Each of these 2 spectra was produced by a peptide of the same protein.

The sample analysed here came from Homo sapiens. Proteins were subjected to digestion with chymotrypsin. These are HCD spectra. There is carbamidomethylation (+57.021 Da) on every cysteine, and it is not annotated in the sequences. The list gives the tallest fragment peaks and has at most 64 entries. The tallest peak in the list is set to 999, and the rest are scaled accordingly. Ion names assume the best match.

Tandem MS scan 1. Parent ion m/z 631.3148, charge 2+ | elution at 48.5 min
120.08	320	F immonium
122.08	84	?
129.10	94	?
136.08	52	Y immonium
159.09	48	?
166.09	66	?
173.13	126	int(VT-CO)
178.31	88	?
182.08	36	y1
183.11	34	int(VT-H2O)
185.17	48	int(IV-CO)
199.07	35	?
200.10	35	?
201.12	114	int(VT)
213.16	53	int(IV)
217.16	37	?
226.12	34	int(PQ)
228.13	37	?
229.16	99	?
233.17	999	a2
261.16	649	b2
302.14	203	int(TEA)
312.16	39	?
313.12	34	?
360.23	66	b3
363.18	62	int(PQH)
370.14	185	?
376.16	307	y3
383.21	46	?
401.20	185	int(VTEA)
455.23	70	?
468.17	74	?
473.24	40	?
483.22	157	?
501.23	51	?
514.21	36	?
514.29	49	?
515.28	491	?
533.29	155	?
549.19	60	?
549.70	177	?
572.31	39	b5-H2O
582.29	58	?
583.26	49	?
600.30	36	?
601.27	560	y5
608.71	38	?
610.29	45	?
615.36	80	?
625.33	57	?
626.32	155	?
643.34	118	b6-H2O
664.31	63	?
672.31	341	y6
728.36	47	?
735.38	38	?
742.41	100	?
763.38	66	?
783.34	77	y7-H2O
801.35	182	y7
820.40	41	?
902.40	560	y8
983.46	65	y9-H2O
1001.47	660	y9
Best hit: FIVTEAPQHGY
Confidence: 99%

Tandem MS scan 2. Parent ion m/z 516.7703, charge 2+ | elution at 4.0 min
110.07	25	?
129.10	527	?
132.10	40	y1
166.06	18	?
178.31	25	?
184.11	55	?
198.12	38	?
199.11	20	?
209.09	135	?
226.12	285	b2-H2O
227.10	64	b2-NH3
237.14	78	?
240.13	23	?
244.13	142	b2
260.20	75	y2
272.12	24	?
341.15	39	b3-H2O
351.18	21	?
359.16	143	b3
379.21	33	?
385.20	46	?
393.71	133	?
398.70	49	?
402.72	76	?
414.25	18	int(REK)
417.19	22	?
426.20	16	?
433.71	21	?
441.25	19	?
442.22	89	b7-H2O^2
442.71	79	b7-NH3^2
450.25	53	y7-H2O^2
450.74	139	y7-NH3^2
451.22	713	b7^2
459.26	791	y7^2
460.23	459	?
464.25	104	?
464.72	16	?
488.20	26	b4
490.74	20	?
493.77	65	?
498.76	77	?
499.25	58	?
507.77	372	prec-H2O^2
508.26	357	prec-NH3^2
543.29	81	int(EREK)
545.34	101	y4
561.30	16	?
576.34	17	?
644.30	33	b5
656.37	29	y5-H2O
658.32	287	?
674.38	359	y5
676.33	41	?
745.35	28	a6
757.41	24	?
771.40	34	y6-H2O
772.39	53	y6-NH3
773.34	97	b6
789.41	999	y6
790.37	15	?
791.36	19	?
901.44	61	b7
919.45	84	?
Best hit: DKDEREKL
Confidence: 99%

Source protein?
FRAS1-related extracellular matrix protein 2 (FREM2, Q5SZK8).